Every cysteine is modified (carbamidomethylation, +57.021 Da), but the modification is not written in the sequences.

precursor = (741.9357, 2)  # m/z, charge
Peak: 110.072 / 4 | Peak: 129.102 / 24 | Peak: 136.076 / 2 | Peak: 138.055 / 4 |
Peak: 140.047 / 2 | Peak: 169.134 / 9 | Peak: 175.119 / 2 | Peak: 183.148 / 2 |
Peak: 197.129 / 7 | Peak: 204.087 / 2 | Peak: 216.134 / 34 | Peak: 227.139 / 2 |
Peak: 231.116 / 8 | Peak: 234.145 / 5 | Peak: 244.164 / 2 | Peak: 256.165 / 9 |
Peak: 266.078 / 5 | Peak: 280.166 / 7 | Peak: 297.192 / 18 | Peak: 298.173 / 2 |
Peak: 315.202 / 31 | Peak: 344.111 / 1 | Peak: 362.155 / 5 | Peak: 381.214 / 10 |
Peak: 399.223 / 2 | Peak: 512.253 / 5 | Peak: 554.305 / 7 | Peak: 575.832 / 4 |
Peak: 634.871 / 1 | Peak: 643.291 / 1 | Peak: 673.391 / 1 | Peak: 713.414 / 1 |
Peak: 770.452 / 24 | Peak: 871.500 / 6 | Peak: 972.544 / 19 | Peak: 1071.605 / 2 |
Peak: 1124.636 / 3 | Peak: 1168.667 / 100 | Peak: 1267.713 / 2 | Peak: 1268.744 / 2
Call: SKVPVTTPALTVNR
Probability correct: 99%
Other possibilities: n/a
Mods: none
Molecular formula: C65H115N19O20
Calculated mass: 1481.8566 Da
Mass error: +0.2 ppm
Matched intensity: 69%
Bonds covered: 8 of 13
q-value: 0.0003
Source protein: Uncharacterized protein (NEMVEDRAFT_v1g188937, A7SEN0)
Species: Nematostella vectensis
Neutral mass: 1481.857 Da
Order not shown by the fragments: S1-K2, A9-N13
Peak annotations:
Peak: 110.072 / 4 = n/a | Peak: 129.102 / 24 = n/a | Peak: 136.076 / 2 = n/a | Peak: 138.055 / 4 = n/a |
Peak: 140.047 / 2 = n/a | Peak: 169.134 / 9 = int VP-CO | Peak: 175.119 / 2 = y1 | Peak: 183.148 / 2 = n/a |
Peak: 197.129 / 7 = int VP | Peak: 204.087 / 2 = n/a | Peak: 216.134 / 34 = b2 | Peak: 227.139 / 2 = n/a |
Peak: 231.116 / 8 = n/a | Peak: 234.145 / 5 = n/a | Peak: 244.164 / 2 = n/a | Peak: 256.165 / 9 = n/a |
Peak: 266.078 / 5 = n/a | Peak: 280.166 / 7 = n/a | Peak: 297.192 / 18 = b3-H2O | Peak: 298.173 / 2 = b3-NH3 |
Peak: 315.202 / 31 = b3 | Peak: 344.111 / 1 = n/a | Peak: 362.155 / 5 = n/a | Peak: 381.214 / 10 = n/a |
Peak: 399.223 / 2 = int PVTT | Peak: 512.253 / 5 = n/a | Peak: 554.305 / 7 = n/a | Peak: 575.832 / 4 = y11-H2O++ |
Peak: 634.871 / 1 = n/a | Peak: 643.291 / 1 = n/a | Peak: 673.391 / 1 = y6 | Peak: 713.414 / 1 = b7 |
Peak: 770.452 / 24 = y7 | Peak: 871.500 / 6 = y8 | Peak: 972.544 / 19 = y9 | Peak: 1071.605 / 2 = y10 |
Peak: 1124.636 / 3 = n/a | Peak: 1168.667 / 100 = y11 | Peak: 1267.713 / 2 = n/a | Peak: 1268.744 / 2 = n/a

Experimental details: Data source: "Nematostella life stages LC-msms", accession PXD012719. The sample was sourced from Nematostella vectensis. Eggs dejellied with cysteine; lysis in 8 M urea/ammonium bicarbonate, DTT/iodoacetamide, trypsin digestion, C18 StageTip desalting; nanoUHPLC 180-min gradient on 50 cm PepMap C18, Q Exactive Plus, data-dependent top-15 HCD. Proteolysis: trypsin. Processing: isotope clusters collapsed and converted to charge 1; other peaks left as measured.